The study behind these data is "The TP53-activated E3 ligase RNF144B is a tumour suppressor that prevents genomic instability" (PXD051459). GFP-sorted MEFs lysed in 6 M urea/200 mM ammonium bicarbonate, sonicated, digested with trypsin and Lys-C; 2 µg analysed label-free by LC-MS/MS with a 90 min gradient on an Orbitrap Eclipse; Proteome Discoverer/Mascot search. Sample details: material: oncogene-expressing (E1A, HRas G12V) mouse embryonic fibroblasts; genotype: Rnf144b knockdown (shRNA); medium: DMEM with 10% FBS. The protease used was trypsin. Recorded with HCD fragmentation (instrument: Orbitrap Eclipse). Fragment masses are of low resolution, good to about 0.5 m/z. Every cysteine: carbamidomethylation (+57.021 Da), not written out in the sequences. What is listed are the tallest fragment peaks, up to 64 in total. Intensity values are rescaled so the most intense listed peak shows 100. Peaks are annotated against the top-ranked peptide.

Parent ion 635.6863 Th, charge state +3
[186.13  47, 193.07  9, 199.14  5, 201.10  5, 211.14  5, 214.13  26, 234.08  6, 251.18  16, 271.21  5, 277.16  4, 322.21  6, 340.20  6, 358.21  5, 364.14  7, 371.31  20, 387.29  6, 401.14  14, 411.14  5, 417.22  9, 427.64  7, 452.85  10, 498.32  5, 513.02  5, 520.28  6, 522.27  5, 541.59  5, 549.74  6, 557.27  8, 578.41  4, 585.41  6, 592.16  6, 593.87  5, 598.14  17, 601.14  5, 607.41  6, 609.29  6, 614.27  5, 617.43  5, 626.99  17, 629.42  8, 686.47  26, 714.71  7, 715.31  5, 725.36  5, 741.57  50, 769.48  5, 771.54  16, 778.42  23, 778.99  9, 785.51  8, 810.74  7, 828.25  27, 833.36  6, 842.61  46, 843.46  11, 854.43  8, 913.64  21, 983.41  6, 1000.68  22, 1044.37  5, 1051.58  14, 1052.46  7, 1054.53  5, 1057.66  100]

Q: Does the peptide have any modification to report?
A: No modification to report.

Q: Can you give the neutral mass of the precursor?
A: 1904.037 Da, from (m/z − 1.00728) × 3.

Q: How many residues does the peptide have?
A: It contains 17 residues.

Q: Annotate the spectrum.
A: 741.57 (y_6); 371.31 (y_6++); 854.43 (y_7); 983.41 (y_8); 1054.53 (y_9); 578.41 (y_10++); 771.54 (y_14++); 828.25 (y_15++); 598.14 (y_16+++); 251.18 (b_2); 364.14 (b_3); 1051.58 (b_10); 498.32 (y_4-NH3); 417.22 (b_8-H2O++); 452.85 (b_9-H2O++); 1052.46 (b_10 M+1)

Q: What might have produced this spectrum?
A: {"LHLLSSVTAELPEDKPR": "99%"}

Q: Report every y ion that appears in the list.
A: y6, y7, y8, y9, y10, y14, y15 and y16.

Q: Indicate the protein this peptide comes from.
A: Queuine tRNA-ribosyltransferase accessory subunit 2 (Qtrt2, B8ZXI1), residues 233 to 249.

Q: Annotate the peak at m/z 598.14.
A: The peak at m/z 598.14 is assigned to y_16+++, which represents the last 16 residues (HLLSSVTAELPEDKPR), charge 3+.

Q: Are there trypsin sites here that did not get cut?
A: No site was missed.